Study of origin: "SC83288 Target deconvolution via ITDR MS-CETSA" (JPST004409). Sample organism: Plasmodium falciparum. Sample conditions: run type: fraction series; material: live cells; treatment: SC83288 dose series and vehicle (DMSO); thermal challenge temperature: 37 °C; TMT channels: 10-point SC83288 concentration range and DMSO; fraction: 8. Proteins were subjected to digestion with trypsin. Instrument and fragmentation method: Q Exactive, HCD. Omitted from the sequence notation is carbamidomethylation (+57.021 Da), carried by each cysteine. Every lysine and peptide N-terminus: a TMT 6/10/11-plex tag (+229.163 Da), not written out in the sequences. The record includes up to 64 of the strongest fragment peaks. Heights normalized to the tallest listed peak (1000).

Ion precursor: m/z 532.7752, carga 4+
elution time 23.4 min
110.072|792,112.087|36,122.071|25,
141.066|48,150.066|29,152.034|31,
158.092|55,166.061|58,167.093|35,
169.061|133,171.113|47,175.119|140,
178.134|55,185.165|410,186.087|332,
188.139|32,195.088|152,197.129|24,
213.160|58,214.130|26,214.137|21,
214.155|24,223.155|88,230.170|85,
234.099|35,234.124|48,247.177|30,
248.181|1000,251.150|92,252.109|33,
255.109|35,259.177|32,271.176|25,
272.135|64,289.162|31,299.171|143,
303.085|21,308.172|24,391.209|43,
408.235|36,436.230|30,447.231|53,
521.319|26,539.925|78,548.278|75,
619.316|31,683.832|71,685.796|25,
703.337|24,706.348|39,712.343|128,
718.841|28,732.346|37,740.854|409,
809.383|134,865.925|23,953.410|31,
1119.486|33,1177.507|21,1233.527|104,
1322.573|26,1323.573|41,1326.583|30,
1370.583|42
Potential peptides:
1. VLGQLHGGPSSCSATGTNR | highly likely
Mods: only the fixed ones | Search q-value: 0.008 | Source protein: Protease 1 (P15636) | Protein's organism: Achromobacter lyticus | Observed mass: 2127.072 Da | Stretches of unproven order: V1-S10, S11-C12, G16-T17
Peaks accounted for: 110.072 is H immonium; 112.087 is R-NH3 immonium; 158.092 is y1-NH3; 175.119 is y1; 230.170 is cleaved tag; 252.109 is internal HGG; 272.135 is y2-NH3; 289.162 is y2; 299.171 is internal LGQ; 308.172 is internal LHG; 436.230 is internal GQLH; 447.231 is y4; 548.278 is y5; 619.316 is y6; 685.796 is y14-H2O 2+; 706.348 is y7; 953.410 is y9; 1119.486 is y11-H2O; 1233.527 is y13-H2O; 1370.583 is y14-H2O